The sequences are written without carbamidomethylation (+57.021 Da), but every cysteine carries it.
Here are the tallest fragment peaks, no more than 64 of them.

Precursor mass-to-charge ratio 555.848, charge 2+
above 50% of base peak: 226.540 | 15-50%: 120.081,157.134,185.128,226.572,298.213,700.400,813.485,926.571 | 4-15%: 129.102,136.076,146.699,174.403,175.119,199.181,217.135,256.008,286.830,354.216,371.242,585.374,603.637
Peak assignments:
175.119: y(1)
371.242: y(3)
585.374: y(5)
700.400: y(6)
813.485: y(7)
926.571: y(8)
185.128: b(2)
298.213: b(3)
354.216: y(3)-NH3
157.134: a(2)
Likeliest peptide: ALLLDLTPVR
Conf.: 99%
Next best: none
PTMs: none | Formula: C51H91N13O14 | Monoisotopic mass: 1109.6808 Da | Intensity explained: 49% | From protein: AAA+ ATPase domain-containing protein (FOMPIDRAFT_1043545, S8DSE0) | Position in protein: 526-535

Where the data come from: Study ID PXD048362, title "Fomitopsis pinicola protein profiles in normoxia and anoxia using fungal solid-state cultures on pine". The origin of the sample is Fomitopsis pinicola. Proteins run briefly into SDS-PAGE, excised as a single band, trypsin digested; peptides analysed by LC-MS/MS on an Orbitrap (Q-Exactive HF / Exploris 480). Enzymatic digestion was performed using trypsin. Instrument: Orbitrap Exploris 480.